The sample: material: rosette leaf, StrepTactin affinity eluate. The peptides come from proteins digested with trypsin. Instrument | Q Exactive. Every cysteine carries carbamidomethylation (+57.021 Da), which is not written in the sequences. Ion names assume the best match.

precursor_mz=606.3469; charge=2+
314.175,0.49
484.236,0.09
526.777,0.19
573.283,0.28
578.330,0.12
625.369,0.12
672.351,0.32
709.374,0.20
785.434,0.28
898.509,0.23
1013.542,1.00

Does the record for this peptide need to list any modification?
No reportable modification.

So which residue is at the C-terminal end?
Residue: alanine (A).

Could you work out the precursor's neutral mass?
That works out to 1210.679 Da: (m/z − 1.00728) × 2.

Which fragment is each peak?
y5 at 573.283, y6 +V at 672.351, y7 +I at 785.434, y8 +L at 898.509, y9 +D at 1013.542, b3 +VVD at 314.175, HMSK internal at 484.236

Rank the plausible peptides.
VVDLIVHMSKA - confident

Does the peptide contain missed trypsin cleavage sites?
1 skipped, after K10.

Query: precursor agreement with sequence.
Expected m/z 606.3445; deviation +4.0 ppm.